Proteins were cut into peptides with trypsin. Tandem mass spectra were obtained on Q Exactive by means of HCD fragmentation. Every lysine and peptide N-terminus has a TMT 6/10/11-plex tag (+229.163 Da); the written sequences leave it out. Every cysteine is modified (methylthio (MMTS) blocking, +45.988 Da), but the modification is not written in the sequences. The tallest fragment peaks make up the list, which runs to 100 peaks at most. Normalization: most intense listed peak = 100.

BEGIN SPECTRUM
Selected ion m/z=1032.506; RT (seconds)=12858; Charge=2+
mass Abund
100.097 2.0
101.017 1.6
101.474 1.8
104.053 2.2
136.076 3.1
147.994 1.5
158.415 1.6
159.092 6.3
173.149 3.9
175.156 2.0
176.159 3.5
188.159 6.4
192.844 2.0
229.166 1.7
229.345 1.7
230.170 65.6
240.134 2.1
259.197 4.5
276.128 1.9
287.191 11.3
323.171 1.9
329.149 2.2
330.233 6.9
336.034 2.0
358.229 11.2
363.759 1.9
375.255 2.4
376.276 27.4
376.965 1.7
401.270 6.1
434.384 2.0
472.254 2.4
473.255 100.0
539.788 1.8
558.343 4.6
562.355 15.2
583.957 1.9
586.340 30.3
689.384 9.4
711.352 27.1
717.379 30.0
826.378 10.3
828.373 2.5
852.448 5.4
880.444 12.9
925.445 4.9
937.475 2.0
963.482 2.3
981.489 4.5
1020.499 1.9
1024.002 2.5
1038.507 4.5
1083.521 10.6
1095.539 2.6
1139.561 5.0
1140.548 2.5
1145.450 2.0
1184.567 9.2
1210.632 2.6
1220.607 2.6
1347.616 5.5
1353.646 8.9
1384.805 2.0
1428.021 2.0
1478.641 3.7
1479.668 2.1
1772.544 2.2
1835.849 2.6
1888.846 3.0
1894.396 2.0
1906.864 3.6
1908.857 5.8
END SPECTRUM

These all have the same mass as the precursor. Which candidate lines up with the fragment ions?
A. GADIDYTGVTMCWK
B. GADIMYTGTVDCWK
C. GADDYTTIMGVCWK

B

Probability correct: 0.99
Peak assignments: 473.255 b3; 230.170 whole tag; 586.340 b4; 717.379 b5; 376.276 y1; 711.352 y3; 562.355 y2; 880.444 b6; 287.191 b1; 358.229 b2; 1083.521 y7; 826.378 y4; 689.384 a5; 1184.567 y8; 1353.646 b11; 330.233 a2; 159.092 imm. W; 1347.616 y9; 852.448 a6; 1139.561 b9; 925.445 y5; 558.343 a4; 981.489 b7; 1038.507 b8; 259.197 a1; 136.076 imm. Y; 1220.607 b10-H2O; 963.482 b7-H2O; 104.053 imm. M; 1020.499 b8-H2O